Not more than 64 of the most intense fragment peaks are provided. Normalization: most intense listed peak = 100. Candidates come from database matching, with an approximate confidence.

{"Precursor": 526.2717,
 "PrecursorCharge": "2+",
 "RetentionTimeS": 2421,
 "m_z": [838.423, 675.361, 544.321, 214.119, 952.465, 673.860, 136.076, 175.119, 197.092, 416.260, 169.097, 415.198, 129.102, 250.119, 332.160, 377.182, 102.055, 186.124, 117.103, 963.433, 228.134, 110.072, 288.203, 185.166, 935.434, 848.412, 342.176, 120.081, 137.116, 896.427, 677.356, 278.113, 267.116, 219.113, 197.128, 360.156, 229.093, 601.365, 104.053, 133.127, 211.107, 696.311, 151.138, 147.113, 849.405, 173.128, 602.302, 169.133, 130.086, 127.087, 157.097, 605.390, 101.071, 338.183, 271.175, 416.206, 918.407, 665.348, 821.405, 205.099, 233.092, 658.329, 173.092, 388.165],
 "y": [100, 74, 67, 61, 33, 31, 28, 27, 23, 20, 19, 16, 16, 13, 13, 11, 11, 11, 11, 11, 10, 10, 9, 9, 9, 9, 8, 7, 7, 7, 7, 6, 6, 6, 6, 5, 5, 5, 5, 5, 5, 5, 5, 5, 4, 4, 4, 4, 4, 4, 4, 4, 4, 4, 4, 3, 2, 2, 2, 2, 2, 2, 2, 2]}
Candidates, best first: {"VNYMQQLR": "99%"}
Mods: none
Calculated monoisotopic mass: 1050.5280 Da
Protein: Zinc finger protein GLI2 (GLI2, P10070)
Position in protein: 1219-1226
Protein's organism: Homo sapiens
Order taken from the database: none
Annotation:
101.071: immonium Q
104.053: immonium M
136.076: immonium Y
175.119: y1+
186.124: a2+
197.092: b2-NH3+
214.119: b2+
250.119: NY-CO internal
271.175: y2-NH3+
278.113: NY internal
288.203: y2+
338.183: y5++
360.156: b3-NH3+
377.182: b3+
388.165: MQQ internal
416.260: y3+
544.321: y4+
658.329: y5-NH3+
675.361: y5+
821.405: y6-NH3+
838.423: y6+
935.434: y7-NH3+
952.465: y7+

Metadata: The sample is from Homo sapiens. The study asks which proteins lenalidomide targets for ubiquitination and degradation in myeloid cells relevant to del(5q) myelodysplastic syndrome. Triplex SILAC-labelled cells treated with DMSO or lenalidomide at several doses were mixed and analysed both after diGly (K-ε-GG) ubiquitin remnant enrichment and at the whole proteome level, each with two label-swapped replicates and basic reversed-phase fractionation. Recorded for this sample: extract: whole proteome; method: triplex SILAC (light/medium/heavy), basic reversed-phase fractionation, Q Exactive; silac mix: light DMSO, medium lenalidomide 1 uM, heavy lenalidomide 10 uM; fraction: 03. Cleaved with trypsin. Fragmented by HCD.